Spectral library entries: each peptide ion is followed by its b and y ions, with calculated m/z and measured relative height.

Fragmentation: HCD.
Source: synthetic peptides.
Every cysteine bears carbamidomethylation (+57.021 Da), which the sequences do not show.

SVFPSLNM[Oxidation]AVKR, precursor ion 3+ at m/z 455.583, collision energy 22
  175.119=1 = y1
  187.108=24 = b2
  334.176=7 = b3
  424.245=1 = y7 2+
  467.761=9 = y8 2+
  516.287=100 = y9 2+
  589.821=95 = y10 2+
  734.398=2 = y6
  934.514=2 = y8

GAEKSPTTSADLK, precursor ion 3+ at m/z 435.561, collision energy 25
  129.066=38 = b2
  147.113=14 = y1
  258.108=2 = b3
  260.197=100 = y2
  267.150=8 = y5 2+
  285.648=10 = b6 2+
  317.674=14 = y6 2+
  336.172=7 = b7 2+
  375.224=10 = y3
  386.203=12 = b4
  416.724=4 = y8 2+
  446.261=34 = y4
  460.240=2 = y9 2+
  473.235=21 = b5
  524.288=12 = y10 2+
  533.293=83 = y5
  570.288=7 = b6
  588.809=31 = y11 2+
  634.341=100 = y6
  671.336=23 = b7
  735.388=9 = y7
  772.384=5 = b8
  832.441=15 = y8
  919.473=15 = y9

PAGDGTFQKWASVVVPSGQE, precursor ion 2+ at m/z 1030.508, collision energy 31
  148.060=2 = y1
  169.097=3 = b2
  226.119=1 = b3
  276.119=4 = y2
  333.140=5 = y3
  341.146=6 = b4
  420.173=5 = y4
  499.215=8 = b6
  517.225=100 = y5
  616.294=16 = y6
  623.796=2 = b12 2+
  646.283=2 = b7
  673.330=3 = b13 2+
  715.362=1 = y7
  722.865=3 = b14 2+
  774.342=6 = b8
  902.437=6 = b9
  1088.516=3 = b10
  1159.553=3 = b11
  1246.585=3 = b12
  1345.654=6 = b13
  1444.722=7 = b14
  1543.790=12 = b15

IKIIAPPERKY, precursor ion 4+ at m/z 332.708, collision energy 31
  182.081=5 = y1
  199.111=2 = y4 3+
  233.642=1 = y3 2+
  242.186=19 = b2
  263.813=5 = y6 3+
  310.176=3 = y2
  346.690=59 = y5 2+
  355.270=18 = b3
  395.216=83 = y6 2+
  430.735=4 = y7 2+
  466.277=10 = y3
  468.354=4 = b4
  539.392=2 = b5
  595.320=18 = y4
  692.373=100 = y5
  789.425=7 = y6
  860.462=2 = y7

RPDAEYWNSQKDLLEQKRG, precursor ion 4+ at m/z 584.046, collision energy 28
  360.235=8 = y3
  369.188=15 = b3
  422.256=23 = y7 2+
  440.225=15 = b4
  479.769=8 = y8 2+
  488.294=31 = y4
  534.618=8 = y13 3+
  543.817=8 = y9 2+
  569.268=85 = b5
  588.972=8 = y14 3+
  617.337=46 = y5
  651.362=77 = y11 2+
  708.384=92 = y12 2+
  732.331=100 = b6
  745.837=46 = b12 2+
  801.423=23 = y13 2+
  802.379=23 = b13 2+
  918.410=15 = b7

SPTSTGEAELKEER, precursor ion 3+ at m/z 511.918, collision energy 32
  175.119=23 = y1
  185.092=51 = b2
  281.153=6 = y4 2+
  286.140=8 = b3
  304.162=27 = y2
  337.695=24 = y5 2+
  402.217=3 = y6 2+
  433.204=26 = y3
  437.735=19 = y7 2+
  502.256=15 = y8 2+
  530.767=44 = y9 2+
  561.299=29 = y4
  581.291=71 = y10 2+
  615.796=11 = b12 2+
  624.807=98 = y11 2+
  674.383=26 = y5
  675.331=100 = y12 2+
  680.317=18 = b13 2+
  723.857=7 = y13 2+
  803.426=20 = y6
  874.463=27 = y7
  1003.505=8 = y8
  1060.527=19 = y9
  1161.575=8 = y10